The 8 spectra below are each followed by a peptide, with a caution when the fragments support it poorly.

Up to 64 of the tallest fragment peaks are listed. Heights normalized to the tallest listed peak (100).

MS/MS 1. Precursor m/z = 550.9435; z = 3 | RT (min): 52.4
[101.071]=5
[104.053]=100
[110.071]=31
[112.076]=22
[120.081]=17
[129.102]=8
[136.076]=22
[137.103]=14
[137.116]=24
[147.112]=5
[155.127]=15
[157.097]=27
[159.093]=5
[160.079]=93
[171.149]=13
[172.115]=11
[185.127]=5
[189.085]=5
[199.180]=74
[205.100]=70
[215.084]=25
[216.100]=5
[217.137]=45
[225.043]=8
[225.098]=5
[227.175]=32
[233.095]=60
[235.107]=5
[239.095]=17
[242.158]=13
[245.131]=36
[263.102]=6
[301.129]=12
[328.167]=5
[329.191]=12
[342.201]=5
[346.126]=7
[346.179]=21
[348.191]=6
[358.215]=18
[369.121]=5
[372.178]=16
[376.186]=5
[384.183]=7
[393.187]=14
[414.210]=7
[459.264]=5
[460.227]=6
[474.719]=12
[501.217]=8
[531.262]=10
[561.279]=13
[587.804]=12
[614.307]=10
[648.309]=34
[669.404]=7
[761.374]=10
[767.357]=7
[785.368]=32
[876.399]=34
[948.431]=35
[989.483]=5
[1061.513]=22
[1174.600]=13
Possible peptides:
  MTMLLLYHSTMSSK[Label:13C(6)15N(2)], probability 99%
Mass error: +1.0 ppm
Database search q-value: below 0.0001
From protein: Nuclear mitotic apparatus protein 1 (NUMA1, Q14980)
Species: Homo sapiens
Precursor neutral mass: 1649.809 Da
What each peak is: 104.05 [immonium M] | 199.18 [internal LL-CO] | 205.10 [a2] | 233.10 [b2] | 217.14 [internal ML-CO] | 245.13 [internal ML] | 948.43 [y8] | 648.31 [y6] | 227.18 [internal LL] | 785.37 [y7] | 110.07 [immonium H] | 215.08 [b2-H2O] | 137.12 [y1-H2O] | 136.08 [immonium Y] | 1061.51 [y9] | 346.18 [internal TML] | 358.22 [internal MLL] | 155.13 [y1] | 393.19 [y7++] | 242.16 [y2] | 561.28 [y5] | 1174.60 [y10] | 301.13 [internal YH] | 587.80 [y10++] | 329.19 [y3] | 474.72 [y8++] | 531.26 [y9++] | 346.13 [b3-H2O] | 384.18 [y7-H2O++] | 767.36 [y7-H2O] | 414.21 [internal LYH] | 460.23 [y4] | 225.10 [internal HS] | 459.26 [internal TMLL] | 328.17 [internal TML-H2O] | 189.09 [internal ST]

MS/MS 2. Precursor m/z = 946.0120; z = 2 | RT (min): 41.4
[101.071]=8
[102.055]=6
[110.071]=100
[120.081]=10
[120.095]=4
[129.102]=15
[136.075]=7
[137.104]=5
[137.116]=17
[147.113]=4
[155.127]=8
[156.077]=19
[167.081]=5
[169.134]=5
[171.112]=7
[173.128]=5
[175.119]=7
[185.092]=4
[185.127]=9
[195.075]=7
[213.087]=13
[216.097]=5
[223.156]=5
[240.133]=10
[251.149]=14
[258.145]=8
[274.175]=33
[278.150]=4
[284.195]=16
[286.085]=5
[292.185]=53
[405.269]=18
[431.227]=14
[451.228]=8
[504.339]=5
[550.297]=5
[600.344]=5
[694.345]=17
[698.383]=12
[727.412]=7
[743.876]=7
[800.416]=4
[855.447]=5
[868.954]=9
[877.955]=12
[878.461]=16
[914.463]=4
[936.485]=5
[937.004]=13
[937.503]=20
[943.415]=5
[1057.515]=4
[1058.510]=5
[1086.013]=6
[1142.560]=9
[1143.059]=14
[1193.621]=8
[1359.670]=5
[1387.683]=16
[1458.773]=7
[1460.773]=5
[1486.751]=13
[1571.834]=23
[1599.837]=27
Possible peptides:
  YTR[Label:13C(6)15N(4)]PGLPTFSQEVLHK[Label:13C(6)15N(2)], probability 80%
  anything else, probability 20%
Precursor neutral mass: 1890.009 Da
What each peak is: 110.07 [immonium H] | 292.19 [y2] | 274.18 [y2-H2O] | 1599.84 [b14] | 1571.83 [a14] | 937.50 [precursor-NH3++] | 405.27 [y3] | 694.35 [b12++] | 137.12 [y1-H2O] | 1387.68 [b12] | 251.15 [internal LH] | 431.23 [b3] | 937.00 [precursor-H2O++] | 1486.75 [b13] | 698.38 [b6] | 120.08 [immonium F] | 868.95 [b15++] | 101.07 [immonium Q] | 155.13 [y1] | 136.08 [immonium Y] | 171.11 [internal GL] | 743.88 [b13++] | 102.06 [immonium E] | 223.16 [internal LH-CO] | 216.10 [internal SQ] | 504.34 [y4] | 800.42 [b14++]

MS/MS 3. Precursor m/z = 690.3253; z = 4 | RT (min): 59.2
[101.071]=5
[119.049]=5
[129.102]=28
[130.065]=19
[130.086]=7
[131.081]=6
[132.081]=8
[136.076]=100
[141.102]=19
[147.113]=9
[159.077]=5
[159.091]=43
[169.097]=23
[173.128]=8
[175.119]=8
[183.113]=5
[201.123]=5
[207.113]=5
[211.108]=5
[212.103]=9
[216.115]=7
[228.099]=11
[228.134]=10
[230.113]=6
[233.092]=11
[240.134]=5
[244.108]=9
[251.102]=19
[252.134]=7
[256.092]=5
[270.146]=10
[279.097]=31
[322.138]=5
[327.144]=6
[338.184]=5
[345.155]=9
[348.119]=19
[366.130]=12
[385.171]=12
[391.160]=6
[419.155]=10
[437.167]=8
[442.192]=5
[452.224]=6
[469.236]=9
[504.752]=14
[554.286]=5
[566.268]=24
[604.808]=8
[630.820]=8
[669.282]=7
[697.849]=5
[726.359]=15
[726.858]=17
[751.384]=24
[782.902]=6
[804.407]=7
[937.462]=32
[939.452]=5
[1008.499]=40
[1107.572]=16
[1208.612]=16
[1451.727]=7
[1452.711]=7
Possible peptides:
  YDSAPATDGSGTALGWTVAWK[Carbamidomethyl]NNYR, probability 90%
Mass error: -2.2 ppm
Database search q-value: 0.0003
From protein: Streptavidin (P22629)
Species: Streptomyces avidinii
Precursor neutral mass: 2757.272 Da
What each peak is: 136.08 [immonium Y] | 159.09 [immonium W] | 1008.50 [y7] | 937.46 [y6] | 279.10 [b2] | 751.38 [y5] | 566.27 [y4] | 169.10 [internal AP] | 141.10 [internal AP-CO] | 348.12 [b3-H2O] | 251.10 [a2] | 726.86 [y11++ isotope] | 1208.61 [y9] | 1107.57 [y8] | 726.36 [y11++] | 504.75 [y7++] | 385.17 [internal PATD] | 366.13 [b3] | 419.16 [b4-H2O] | 270.15 [internal PAT] | 345.16 [internal GWT] | 244.11 [internal GW] | 212.10 [internal GTA-H2O] | 469.24 [y6++] | 604.81 [y9++] | 173.13 [internal TV-CO] | 175.12 [y1] | 437.17 [b4] | 252.13 [internal PAT-H2O] | 216.12 [internal GW-CO] | 1451.73 [y11] | 452.22 [y3] | 230.11 [internal GTA] | 327.14 [internal GWT-H2O] | 131.08 [internal SA-CO] | 782.90 [y12++] | 159.08 [internal SA] | 201.12 [internal TV] | 240.13 [internal APA] | 338.18 [y2] | 442.19 [internal PATDG] | 554.29 [y8++] | 697.85 [y10++] | 183.11 [internal TV-H2O]

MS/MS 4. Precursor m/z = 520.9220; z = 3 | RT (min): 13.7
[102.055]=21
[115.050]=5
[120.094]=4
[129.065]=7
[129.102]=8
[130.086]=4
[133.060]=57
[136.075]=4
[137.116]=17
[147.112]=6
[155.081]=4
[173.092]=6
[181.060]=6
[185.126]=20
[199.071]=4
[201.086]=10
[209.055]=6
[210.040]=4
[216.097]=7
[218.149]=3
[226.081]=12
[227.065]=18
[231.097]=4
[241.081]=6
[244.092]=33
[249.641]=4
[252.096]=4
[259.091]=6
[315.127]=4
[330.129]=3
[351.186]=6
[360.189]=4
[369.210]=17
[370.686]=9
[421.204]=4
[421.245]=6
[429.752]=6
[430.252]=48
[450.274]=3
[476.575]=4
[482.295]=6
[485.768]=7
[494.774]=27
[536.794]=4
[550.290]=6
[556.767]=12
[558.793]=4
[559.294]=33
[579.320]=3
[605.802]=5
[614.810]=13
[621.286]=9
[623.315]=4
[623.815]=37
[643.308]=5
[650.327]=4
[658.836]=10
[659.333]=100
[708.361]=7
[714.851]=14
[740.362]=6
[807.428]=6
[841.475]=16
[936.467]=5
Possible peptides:
  DQAEEEPNR[Label:13C(6)15N(4)]IPSR[Label:13C(6)15N(4)], probability 99%
Mass error: -0.1 ppm
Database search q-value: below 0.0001
From protein: Mediator of DNA damage checkpoint protein 1 (MDC1, Q14676)
Species: Homo sapiens
Precursor neutral mass: 1559.744 Da
What each peak is: 659.33 [y11++] | 430.25 [y7++] | 623.82 [y10++] | 244.09 [b2] | 559.29 [y9++] | 494.77 [y8++] | 102.06 [immonium E] | 185.13 [y1] | 227.07 [b2-NH3] | 369.21 [y3] | 714.85 [y12-NH3++] | 614.81 [y10-H2O++] | 226.08 [b2-H2O] | 201.09 [internal AE] | 216.10 [a2] | 485.77 [y8-H2O++] | 259.09 [internal EE] | 550.29 [y9-H2O++] | 241.08 [internal EE-H2O] | 482.30 [y4] | 421.25 [y7-H2O++] | 173.09 [internal AE-CO] | 650.33 [y11-H2O++] | 315.13 [b3] | 231.10 [internal EE-CO] | 330.13 [internal AEE]

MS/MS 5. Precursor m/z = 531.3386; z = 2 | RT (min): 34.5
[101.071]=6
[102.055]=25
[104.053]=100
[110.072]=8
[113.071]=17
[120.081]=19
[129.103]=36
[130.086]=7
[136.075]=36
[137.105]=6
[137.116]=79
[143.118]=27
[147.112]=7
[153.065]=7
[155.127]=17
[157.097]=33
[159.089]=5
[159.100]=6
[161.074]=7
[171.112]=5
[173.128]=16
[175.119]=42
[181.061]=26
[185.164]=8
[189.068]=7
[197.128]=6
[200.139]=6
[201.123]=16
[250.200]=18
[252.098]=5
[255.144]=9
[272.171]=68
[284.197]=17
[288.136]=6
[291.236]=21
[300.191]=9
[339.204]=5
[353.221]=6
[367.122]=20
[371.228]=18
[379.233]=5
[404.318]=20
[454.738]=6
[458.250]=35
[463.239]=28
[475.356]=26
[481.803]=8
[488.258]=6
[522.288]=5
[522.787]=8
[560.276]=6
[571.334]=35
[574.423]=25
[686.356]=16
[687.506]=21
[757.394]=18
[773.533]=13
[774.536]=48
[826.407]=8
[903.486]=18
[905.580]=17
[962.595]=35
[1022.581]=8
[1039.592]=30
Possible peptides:
  VGMSLVALK[Label:13C(6)15N(2)]K[Label:13C(6)15N(2)], probability 99%
Mass error: -2.2 ppm
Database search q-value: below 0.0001
From protein: Histone H1t (H1-6, P22492)
Species: Homo sapiens
Precursor neutral mass: 1060.663 Da
What each peak is: 104.05 [immonium M] | 137.12 [y1-H2O] | 774.54 [y7] | 129.10 [a2] | 962.60 [y9] | 157.10 [b2] | 475.36 [y4] | 574.42 [y5] | 291.24 [y2] | 687.51 [y6] | 404.32 [y3] | 371.23 [internal SLVA] | 905.58 [y8] | 284.20 [internal LVA] | 155.13 [y1] | 300.19 [internal SLV] | 481.80 [y9++] | 488.26 [b5] | 288.14 [b3]

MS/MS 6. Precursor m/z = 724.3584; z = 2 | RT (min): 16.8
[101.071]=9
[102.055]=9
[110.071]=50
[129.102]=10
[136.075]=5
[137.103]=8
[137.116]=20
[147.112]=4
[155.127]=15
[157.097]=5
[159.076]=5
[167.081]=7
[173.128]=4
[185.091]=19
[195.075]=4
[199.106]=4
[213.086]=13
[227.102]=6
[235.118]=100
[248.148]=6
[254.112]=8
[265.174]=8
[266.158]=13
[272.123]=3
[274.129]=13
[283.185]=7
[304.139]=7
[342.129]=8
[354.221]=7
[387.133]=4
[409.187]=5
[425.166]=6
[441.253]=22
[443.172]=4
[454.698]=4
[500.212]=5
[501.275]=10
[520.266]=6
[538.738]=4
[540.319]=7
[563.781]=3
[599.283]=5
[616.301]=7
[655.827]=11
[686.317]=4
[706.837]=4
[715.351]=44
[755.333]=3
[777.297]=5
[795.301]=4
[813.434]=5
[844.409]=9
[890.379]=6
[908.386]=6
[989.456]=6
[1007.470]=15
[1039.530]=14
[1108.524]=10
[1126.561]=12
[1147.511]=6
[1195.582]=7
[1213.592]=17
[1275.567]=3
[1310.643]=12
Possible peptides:
  HPSSPEC[Carbamidomethyl]LVSAQK[Label:13C(6)15N(2)], probability 99%
Mass error: +0.4 ppm
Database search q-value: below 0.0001
From protein: Nuclear mitotic apparatus protein 1 (NUMA1, Q14980)
Species: Homo sapiens
Precursor neutral mass: 1446.702 Da
What each peak is: 235.12 [b2] | 110.07 [immonium H] | 715.35 [precursor-H2O++] | 441.25 [y4] | 137.12 [y1-H2O] | 185.09 [internal PS] | 1213.59 [y11] | 155.13 [y1] | 1007.47 [b9] | 1039.53 [y9] | 266.16 [y2-NH3] | 1310.64 [y12] | 1126.56 [y10] | 655.83 [y12++] | 101.07 [immonium Q] | 102.06 [immonium E] | 265.17 [y2-H2O] | 254.11 [internal PSS-H2O] | 540.32 [y5] | 354.22 [y3] | 304.14 [b3-H2O] | 283.19 [y2] | 167.08 [internal PS-H2O] | 1195.58 [y11-H2O] | 908.39 [b8] | 227.10 [internal PE] | 890.38 [b8-H2O] | 989.46 [b9-H2O] | 520.27 [y9++] | 1147.51 [b11-H2O] | 157.10 [internal PS-CO] | 813.43 [y7] | 409.19 [b4] | 599.28 [internal PEC[Carbamidomethyl]LV] | 500.21 [internal PEC[Carbamidomethyl]L] | 159.08 [internal SA] | 777.30 [b7-H2O] | 199.11 [internal PE-CO] | 454.70 [b8++] | 538.74 [b10-H2O++] | 387.13 [internal PEC[Carbamidomethyl]] | 686.32 [internal PEC[Carbamidomethyl]LVS] | 795.30 [b7] | 563.78 [y10++] | 272.12 [internal PSS] | 1275.57 [b12-H2O]

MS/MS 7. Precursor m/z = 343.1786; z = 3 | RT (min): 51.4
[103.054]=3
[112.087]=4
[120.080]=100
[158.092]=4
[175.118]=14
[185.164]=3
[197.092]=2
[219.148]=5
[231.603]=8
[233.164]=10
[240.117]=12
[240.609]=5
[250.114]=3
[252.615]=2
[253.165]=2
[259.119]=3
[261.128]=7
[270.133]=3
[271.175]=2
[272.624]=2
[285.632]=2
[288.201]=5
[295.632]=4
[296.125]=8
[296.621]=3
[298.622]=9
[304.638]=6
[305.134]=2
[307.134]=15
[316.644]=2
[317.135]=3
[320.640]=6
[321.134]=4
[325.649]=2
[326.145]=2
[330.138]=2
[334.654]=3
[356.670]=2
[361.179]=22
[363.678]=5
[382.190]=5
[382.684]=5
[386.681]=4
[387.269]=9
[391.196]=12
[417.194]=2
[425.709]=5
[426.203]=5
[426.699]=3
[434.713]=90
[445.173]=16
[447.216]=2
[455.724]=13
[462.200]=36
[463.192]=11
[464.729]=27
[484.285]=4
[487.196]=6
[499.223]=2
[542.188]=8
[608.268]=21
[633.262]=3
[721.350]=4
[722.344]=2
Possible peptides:
  VFLENVIR, carrying a calcium ion in place of two protons (+37.947 Da) at an undetermined site, probability 90%
From protein: Histone H4 (H4C1, P62805)
Species: Homo sapiens
Precursor neutral mass: 1026.514 Da
What each peak is: 120.08 [immonium F] | 464.73 [y7++] | 175.12 [y1] | 455.72 [y7-H2O++] | 391.20 [y6++] | 387.27 [y3] | 542.19 [internal FLE[Cation:Ca]N] | 382.19 [y6-H2O++] | 288.20 [y2] | 382.68 [y6-NH3++] | 219.15 [a2] | 158.09 [y1-NH3] | 484.29 [y4-NH3] | 112.09 [immonium R-NH3] | 334.65 [y5++] | 271.18 [y2-NH3] | 326.15 [y5-NH3++] | 325.65 [y5-H2O++]

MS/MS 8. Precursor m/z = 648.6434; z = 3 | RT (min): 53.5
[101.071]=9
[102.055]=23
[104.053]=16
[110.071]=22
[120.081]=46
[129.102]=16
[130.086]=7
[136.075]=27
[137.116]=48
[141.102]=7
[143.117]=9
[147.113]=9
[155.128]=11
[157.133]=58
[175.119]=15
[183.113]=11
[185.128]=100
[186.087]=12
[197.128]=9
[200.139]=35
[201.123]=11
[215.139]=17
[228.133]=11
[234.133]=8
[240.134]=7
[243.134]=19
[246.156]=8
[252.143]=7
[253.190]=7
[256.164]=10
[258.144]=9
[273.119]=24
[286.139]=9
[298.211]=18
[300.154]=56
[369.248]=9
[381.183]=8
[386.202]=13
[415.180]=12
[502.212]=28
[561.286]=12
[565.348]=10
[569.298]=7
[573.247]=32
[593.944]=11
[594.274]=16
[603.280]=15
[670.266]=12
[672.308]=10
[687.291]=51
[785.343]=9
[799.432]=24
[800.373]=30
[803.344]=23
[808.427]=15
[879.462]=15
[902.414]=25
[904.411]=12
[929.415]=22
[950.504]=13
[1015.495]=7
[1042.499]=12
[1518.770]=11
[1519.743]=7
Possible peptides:
  DK[Label:13C(6)15N(2)]EFGSMVLELNASDDR[Label:13C(6)15N(4)], probability 99%
Mass error: +1.2 ppm
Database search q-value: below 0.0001
From protein: Replication factor C subunit 5 (RFC5, P40937)
Species: Homo sapiens
Precursor neutral mass: 1942.908 Da
What each peak is: 185.13 [y1] | 300.15 [y2] | 687.29 [y6] | 120.08 [immonium F] | 200.14 [internal LN-CO] | 573.25 [y5] | 800.37 [y7] | 502.21 [y4] | 902.41 [b8] | 273.12 [internal NAS] | 102.06 [immonium E] | 803.34 [b7] | 929.42 [y8] | 243.13 [internal LE] | 215.14 [internal LE-CO] | 104.05 [immonium M] | 386.20 [internal LNAS] | 670.27 [y6-NH3] | 1042.50 [y9] | 415.18 [y3] | 186.09 [internal NA] | 228.13 [internal LN] | 672.31 [b6] | 785.34 [b7-H2O] | 234.13 [b2-H2O] | 381.18 [b3] | 252.14 [b2] | 1015.50 [b9]

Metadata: Species sampled: Homo sapiens. Experimental condition: strain: HEK293T; material: nuclear extract pull-down; extract: mononucleosome pull-down, in-gel digest; bait: H2AK119ub1 mononucleosome and unmodified H2A mononucleosome mixed. Peptides were generated by digestion with trypsin. Instrument: Q Exactive (fragmentation by HCD).